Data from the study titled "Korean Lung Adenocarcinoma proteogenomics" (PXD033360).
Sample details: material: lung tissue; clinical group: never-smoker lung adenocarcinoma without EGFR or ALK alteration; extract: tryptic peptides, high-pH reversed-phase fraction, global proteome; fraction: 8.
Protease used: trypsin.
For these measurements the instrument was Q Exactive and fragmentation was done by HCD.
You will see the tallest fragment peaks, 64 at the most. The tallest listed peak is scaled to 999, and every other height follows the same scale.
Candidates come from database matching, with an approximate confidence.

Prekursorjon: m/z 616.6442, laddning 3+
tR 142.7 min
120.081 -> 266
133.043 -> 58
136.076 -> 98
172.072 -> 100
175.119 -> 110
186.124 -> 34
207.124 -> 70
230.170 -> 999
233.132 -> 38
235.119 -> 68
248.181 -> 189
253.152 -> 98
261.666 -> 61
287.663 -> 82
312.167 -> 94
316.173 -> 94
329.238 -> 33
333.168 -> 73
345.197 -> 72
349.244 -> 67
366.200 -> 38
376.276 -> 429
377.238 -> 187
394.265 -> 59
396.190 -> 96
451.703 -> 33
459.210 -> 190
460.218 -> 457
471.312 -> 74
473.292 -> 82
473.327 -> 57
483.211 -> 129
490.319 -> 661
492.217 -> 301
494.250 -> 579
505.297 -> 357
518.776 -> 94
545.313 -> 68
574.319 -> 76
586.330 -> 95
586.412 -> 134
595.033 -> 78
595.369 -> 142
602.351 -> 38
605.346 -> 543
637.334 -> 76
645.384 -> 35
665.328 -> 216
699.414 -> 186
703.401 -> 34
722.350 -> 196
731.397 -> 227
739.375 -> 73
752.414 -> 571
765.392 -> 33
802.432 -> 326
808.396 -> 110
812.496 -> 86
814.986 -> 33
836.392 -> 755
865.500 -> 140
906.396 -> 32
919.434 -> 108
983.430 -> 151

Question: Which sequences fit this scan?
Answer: [TMT6plex]-FQC[Carbamidomethyl]GNM[Oxidation]IFDNK[TMT6plex]
Conf.: high, 99%

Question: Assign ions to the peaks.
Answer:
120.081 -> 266 imm. F
133.043 -> 58 imm. C(cam)
136.076 -> 98 ?
172.072 -> 100 internal GN
175.119 -> 110 ?
186.124 -> 34 ?
207.124 -> 70 ?
230.170 -> 999 cleaved tag
233.132 -> 38 ?
235.119 -> 68 ?
248.181 -> 189 ?
253.152 -> 98 ?
261.666 -> 61 ?
287.663 -> 82 ?
312.167 -> 94 ?
316.173 -> 94 ?
329.238 -> 33 ?
333.168 -> 73 ?
345.197 -> 72 ?
349.244 -> 67 a(1)
366.200 -> 38 ?
376.276 -> 429 y(1)
377.238 -> 187 b(1)
394.265 -> 59 ?
396.190 -> 96 ?
451.703 -> 33 ?
459.210 -> 190 ?
460.218 -> 457 ?
471.312 -> 74 ?
473.292 -> 82 y(2)-NH3
473.327 -> 57 ?
483.211 -> 129 ?
490.319 -> 661 y(2)
492.217 -> 301 ?
494.250 -> 579 ?
505.297 -> 357 b(2)
518.776 -> 94 ?
545.313 -> 68 ?
574.319 -> 76 ?
586.330 -> 95 ?
586.412 -> 134 ?
595.033 -> 78 ?
595.369 -> 142 ?
602.351 -> 38 ?
605.346 -> 543 y(3)
637.334 -> 76 a(3)
645.384 -> 35 ?
665.328 -> 216 b(3)
699.414 -> 186 ?
703.401 -> 34 ?
722.350 -> 196 b(4)
731.397 -> 227 ?
739.375 -> 73 ?
752.414 -> 571 y(4)
765.392 -> 33 ?
802.432 -> 326 ?
808.396 -> 110 a(5)
812.496 -> 86 ?
814.986 -> 33 ?
836.392 -> 755 b(5)
865.500 -> 140 y(5)
906.396 -> 32 ?
919.434 -> 108 b(6)-CH4SO
983.430 -> 151 b(6)

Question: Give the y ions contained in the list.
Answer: y1, y2, y3, y4 and y5.

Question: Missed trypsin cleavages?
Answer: No missed cleavages.